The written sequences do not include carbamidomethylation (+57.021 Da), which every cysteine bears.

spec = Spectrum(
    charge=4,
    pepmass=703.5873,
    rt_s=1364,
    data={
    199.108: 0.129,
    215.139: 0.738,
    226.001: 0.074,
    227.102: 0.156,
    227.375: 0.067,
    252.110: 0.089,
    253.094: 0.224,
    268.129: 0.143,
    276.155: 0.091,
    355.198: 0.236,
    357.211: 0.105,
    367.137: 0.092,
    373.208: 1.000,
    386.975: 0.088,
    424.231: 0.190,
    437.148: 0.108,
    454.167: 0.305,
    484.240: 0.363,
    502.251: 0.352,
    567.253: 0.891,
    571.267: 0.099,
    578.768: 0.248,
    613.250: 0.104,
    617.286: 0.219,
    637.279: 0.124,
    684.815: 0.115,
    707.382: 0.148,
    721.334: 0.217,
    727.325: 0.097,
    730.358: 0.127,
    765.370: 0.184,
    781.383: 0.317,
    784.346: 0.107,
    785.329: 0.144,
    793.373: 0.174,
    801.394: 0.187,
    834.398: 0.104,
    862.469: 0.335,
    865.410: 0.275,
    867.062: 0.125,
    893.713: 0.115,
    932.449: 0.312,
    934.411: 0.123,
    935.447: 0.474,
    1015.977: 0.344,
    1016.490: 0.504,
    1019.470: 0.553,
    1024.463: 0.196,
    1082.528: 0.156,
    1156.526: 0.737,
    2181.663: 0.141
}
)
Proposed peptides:
- TILSNHDPGFGSGSATIHSMALDEPEK [secure]
Calculated monoisotopic mass: 2810.3181 Da; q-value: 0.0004; Observed mass: 2810.320 Da; Order not shown by the fragments: T1-I2, L3-D7, P8-G9, G11-S12, G13-A15, T16-I17, E26-K27
Assigned peaks:
ion	m/z
y3	373.208
b2	215.139
y10	1156.526
y9	1019.470
b9	935.447
y4-H2O	484.240
y4	502.251
y20(2+)	1015.977
b7	781.383
y8	932.449
int. SNHD	454.167
y17(2+)	865.410
y10(2+)	578.768
y3-H2O	355.198
int. HD	253.094
y5	617.286
b15(2+)	721.334
y7	801.394
y15(2+)	793.373
int. EP	227.102
b10	1082.528
int. EP-CO	199.108
y6	730.358
int. NHD	367.137
y2	276.155
int. NH	252.110

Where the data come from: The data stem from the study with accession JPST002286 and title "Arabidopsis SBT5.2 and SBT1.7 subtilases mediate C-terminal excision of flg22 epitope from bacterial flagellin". The study sought Arabidopsis apoplastic proteases that cleave bacterial flagellin at the C-terminus of the flg22 epitope. Proteins secreted into submerged culture medium were separated by native two-dimensional electrophoresis, active gel pieces were found with a fluorescence-quenching substrate and identified by in-gel digestion proteomics. Flagellin digests made with medium from wild-type and subtilase mutant plants were compared, and the leaf apoplast proteome was compared with the submerged culture medium proteome. Recorded for this sample: organism: Arabidopsis thaliana; strain: Columbia; material: native 2D gel piece of submerged culture medium; genotype: wild type; medium: B5 liquid medium with 1% sucrose; extract: in-gel Lys-C/trypsin digest. Proteolytic enzyme: trypsin. These are HCD spectra acquired on Q Exactive.